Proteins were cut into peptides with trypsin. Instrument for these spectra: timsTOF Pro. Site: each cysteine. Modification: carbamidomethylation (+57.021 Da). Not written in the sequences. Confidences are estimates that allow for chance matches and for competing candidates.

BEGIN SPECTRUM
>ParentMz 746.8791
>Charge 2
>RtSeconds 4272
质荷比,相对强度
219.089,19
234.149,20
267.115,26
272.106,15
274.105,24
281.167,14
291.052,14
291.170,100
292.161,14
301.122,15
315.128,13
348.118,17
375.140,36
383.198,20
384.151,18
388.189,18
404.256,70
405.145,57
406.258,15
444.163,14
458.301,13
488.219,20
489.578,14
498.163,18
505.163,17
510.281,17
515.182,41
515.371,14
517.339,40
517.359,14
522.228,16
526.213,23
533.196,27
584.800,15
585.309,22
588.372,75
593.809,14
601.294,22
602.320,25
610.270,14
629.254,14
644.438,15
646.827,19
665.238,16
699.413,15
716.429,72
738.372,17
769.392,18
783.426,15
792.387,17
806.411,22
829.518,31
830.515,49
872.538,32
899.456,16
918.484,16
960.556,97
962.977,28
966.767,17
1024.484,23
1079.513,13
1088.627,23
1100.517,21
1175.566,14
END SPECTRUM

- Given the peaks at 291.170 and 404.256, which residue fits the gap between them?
  It works out to 113.086, which fits leucine or isoleucine (L/I) (residue mass 113.084).

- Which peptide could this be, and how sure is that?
  1) MSADQMLQALLGSK [0.99]

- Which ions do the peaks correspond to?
  234.149 y2, 272.106 b3-H2O, 274.105 SAD internal, 291.170 y3, 404.256 y4, 405.145 b4, 406.258 y8-H2O²⁺, 488.219 DQML internal, 515.182 b5-H2O, 517.339 y5, 533.196 b5, 588.372 y6, 593.809 y11-NH3²⁺, 602.320 y11²⁺, 699.413 y7-NH3, 716.429 y7, 738.372 precursor-NH3²⁺, 829.518 y8, 960.556 y9, 1088.627 y10

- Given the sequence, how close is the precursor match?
  The theoretical value, m/z 746.8785, yields a relative error of +0.7 ppm.

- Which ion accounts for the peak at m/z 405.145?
  The signal at m/z 405.145 is annotated b4: the first 4 residues (MSAD), charge 1+.